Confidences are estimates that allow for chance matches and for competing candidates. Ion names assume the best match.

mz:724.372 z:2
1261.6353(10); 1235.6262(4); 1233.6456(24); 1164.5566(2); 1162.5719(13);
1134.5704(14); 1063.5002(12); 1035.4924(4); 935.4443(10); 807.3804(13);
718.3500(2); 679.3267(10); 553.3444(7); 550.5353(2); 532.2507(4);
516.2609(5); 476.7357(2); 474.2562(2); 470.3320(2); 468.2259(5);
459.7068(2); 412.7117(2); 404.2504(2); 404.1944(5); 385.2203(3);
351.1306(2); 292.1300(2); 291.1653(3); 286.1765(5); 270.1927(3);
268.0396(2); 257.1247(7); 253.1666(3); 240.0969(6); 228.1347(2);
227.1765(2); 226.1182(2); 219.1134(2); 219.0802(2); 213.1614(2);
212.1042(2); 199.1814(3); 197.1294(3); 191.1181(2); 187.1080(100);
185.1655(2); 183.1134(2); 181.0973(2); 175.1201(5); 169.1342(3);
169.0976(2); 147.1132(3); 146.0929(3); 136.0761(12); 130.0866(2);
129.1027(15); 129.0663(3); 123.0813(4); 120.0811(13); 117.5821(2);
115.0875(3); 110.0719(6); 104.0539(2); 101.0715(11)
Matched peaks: 187.1080 = y2, 286.1765 = y3, 270.1927 = b2, 385.2203 = b3, 516.2609 = b4, 679.3267 = b5, 807.3804 = b6, 404.1944 = b6++, 935.4443 = b7, 468.2259 = b7++, 1063.5002 = b8, 532.2507 = b8++, 1162.5719 = b9, 1261.6353 = b10, 169.0976 = y2-H2O, 253.1666 = b2-NH3, 459.7068 = b7-NH3++, 1134.5704 = a9, 1233.6456 = a10, 169.1342 = int(VP-CO), 197.1294 = int(VP), 228.1347 = int(QV), 257.1247 = int(QQ), 292.1300 = int(YQ), 101.0715 = imm(Q), 104.0539 = imm(M), 136.0761 = imm(Y)
Shortlist:
1. LRDMYQQQVVPA (very strong)
Modifications: none
Formula: C63H102N18O19S
Backbone bonds with an ion: 9 of 11
From protein: Large ribosomal subunit protein uL5 (rplE, A0A0K2G9J7)
Protein's organism: Nitrospira moscoviensis
Neutral mass: 1446.729 Da
Peptide ends: one end was not made by the enzyme
Order not fixed by the main ion series: L1-R2, P11-A12

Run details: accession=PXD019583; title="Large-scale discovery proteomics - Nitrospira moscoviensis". The sample under study is from Nitrospira moscoviensis. Enzyme: trypsin. Instrument of acquisition: Q Exactive.